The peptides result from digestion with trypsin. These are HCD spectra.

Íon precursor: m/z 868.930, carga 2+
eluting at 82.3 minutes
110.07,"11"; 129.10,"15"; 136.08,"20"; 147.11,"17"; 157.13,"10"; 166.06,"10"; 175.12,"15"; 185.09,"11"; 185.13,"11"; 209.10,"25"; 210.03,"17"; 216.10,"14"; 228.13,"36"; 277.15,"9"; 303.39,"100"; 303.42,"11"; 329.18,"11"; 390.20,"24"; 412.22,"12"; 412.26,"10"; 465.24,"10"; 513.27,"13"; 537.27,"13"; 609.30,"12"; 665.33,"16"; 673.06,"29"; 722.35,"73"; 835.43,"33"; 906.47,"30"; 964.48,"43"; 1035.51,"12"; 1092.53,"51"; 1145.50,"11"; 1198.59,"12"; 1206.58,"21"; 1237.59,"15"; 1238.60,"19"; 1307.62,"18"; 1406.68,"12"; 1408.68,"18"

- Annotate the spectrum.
  147.11 (y1), 390.20 (y4), 537.27 (y5), 665.33 (y7), 722.35 (y8), 835.43 (y9), 964.48 (y10), 1035.51 (y11), 1092.53 (y12), 1206.58 (y13), 1307.62 (y14), 1408.68 (y15), 228.13 (b2), 329.18 (b3), 129.10 (y1-H2O), 412.22 (b4-H2O), 513.27 (b5-H2O), 216.10 (int. NT)

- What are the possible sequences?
  INTTTNGAEIGGAFGGEK
Certainty: near certain

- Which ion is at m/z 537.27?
  Identity of m/z 537.27: y5 - the last 5 residues (FGGEK), charge 1+.

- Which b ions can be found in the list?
  b2 and b3.

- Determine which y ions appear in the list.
  y1, y4, y5, y7, y8, y9, y10, y11, y12, y13, y14 and y15.

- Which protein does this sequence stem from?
  aldehyde dehydrogenase (NAD(+)) (Aldh7A1, Q8SXQ1), residues 482 to 499.